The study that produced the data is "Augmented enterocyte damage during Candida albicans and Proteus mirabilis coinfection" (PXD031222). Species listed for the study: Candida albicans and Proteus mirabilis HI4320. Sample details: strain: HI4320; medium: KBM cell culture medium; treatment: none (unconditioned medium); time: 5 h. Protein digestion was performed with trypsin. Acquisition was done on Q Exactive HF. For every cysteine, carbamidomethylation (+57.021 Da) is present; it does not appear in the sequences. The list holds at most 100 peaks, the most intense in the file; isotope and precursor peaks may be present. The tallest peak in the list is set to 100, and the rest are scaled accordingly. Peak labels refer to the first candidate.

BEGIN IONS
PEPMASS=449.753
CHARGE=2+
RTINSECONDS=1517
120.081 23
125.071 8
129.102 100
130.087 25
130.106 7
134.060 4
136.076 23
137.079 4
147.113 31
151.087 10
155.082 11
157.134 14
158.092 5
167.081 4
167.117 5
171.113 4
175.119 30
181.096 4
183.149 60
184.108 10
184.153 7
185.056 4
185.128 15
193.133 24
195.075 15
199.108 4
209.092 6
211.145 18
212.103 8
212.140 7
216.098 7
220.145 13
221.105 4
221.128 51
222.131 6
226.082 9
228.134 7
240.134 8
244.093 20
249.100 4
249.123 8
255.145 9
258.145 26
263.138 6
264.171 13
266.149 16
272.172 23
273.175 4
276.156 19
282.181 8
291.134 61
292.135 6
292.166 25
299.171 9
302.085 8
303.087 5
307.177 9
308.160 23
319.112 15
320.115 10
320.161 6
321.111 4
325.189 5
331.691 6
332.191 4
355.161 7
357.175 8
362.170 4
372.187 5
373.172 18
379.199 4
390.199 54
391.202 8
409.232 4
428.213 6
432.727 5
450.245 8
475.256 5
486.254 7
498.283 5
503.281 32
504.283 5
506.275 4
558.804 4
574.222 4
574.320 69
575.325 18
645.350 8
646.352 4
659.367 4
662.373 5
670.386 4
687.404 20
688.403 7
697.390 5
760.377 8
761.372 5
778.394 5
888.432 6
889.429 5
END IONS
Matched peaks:
ion	m/z
y1	147.113
y2	276.156
y3	390.199
y4	503.281
y5	574.320
y6	687.404
b2	212.103
b3	325.189
y1-H2O	129.102
y1-NH3	130.087
y2-H2O	258.145
y3-H2O	372.187
y3-NH3	373.172
y4-NH3	486.254
b2-NH3	195.075
b3-H2O	307.177
b3-NH3	308.160
b4-NH3	379.199
a2	184.108
int(PLA)	282.181
int(AIN)	299.171
int(INE)	357.175
int(AINE)	428.213
y1-H2O isotope	130.106
y3 isotope	391.202
y4 isotope	504.283
y5 isotope	575.325
y6 isotope	688.403
Peptide call: NPLAINEK
Confidence in the match: 99%
Mods: none | Formula: C39H67N11O13 | Monoisotopic mass: 897.4920 Da | Explained intensity: 42% | Bond coverage: 6 of 7 | Taxon: Proteus mirabilis | Precursor neutral mass: 897.491 Da | Order not shown by the fragments: N1-P2